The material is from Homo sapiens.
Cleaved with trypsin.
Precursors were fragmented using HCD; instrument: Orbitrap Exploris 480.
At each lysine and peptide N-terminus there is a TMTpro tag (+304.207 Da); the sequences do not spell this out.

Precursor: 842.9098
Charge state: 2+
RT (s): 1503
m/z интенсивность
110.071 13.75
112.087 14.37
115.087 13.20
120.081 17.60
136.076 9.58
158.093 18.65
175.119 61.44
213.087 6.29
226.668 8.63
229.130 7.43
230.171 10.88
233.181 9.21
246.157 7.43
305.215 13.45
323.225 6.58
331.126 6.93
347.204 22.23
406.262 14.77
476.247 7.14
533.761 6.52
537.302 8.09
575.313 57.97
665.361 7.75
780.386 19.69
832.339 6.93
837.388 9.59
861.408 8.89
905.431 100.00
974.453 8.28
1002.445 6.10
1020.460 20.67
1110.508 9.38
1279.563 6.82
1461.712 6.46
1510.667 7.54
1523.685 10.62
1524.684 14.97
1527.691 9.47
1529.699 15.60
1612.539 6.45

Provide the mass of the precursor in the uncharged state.
By the relation M = (m/z − 1.00728) × 2, M is 1683.805 Da.

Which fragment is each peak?
175.119: y1 +R
246.157: y2 +A
347.204: y3 +T
476.247: y4 +E
575.313: y5 +V
905.431: y8 +TND
1020.460: y9 +N[Deamidated]
1279.563: y11 +MQ
406.262: b1 +T
537.302: b2 +M
665.361: b3 +Q
780.386: b4 +N[Deamidated]
1110.508: b7 +TND
158.093: y1-NH3
229.130: y2-NH3
1002.445: y9-H2O
331.126: N[Deamidated]TN internal
112.087: R-NH3 immonium
305.215: whole tag

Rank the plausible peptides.
TMQN[Deamidated]TNDVETAR
Assignment confidence: firm
Runners-up: n/a